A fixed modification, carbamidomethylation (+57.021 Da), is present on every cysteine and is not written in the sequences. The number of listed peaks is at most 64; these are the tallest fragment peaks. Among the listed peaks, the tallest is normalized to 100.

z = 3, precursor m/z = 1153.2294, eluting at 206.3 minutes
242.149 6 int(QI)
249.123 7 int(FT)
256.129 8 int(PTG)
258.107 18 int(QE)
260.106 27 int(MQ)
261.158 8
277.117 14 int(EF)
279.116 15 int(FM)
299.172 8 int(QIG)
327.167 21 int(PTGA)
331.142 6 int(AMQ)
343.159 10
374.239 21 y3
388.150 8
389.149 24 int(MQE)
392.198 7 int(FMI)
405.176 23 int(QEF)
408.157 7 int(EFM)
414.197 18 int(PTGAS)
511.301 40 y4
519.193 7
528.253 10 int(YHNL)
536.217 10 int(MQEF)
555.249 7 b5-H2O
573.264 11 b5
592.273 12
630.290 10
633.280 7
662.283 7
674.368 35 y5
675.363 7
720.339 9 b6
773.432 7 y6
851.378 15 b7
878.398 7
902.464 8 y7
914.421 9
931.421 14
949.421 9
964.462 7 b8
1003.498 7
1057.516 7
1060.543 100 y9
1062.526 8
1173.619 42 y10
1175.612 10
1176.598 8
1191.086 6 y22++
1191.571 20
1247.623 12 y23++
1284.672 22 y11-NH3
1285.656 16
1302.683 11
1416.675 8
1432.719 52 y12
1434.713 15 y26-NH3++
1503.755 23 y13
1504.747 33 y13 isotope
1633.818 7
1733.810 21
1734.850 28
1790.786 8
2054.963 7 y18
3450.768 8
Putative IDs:
  LAMQEFMILPTGASSFTEAMQIGTEVYHNLK [99%]
PTMs: none; Chemical formula: C154H241N37O47S3; Precursor error: -3.0 ppm; Explained intensity: 71%; Bond coverage: 15 of 30; Precursor neutral mass: 3456.666 Da; Order not fixed by the main ion series: L1-E5, P10-A13, S14-E18, M20-Q21, G23-T24, N29-K31

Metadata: The material is from Schistosoma mansoni. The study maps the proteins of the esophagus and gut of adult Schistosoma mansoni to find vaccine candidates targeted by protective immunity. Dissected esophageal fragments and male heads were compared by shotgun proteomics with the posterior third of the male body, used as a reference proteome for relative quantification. Sample details: material: male head; time: adult, 45 days after mouse infection; sex: male. Digestion of the proteins employed trypsin.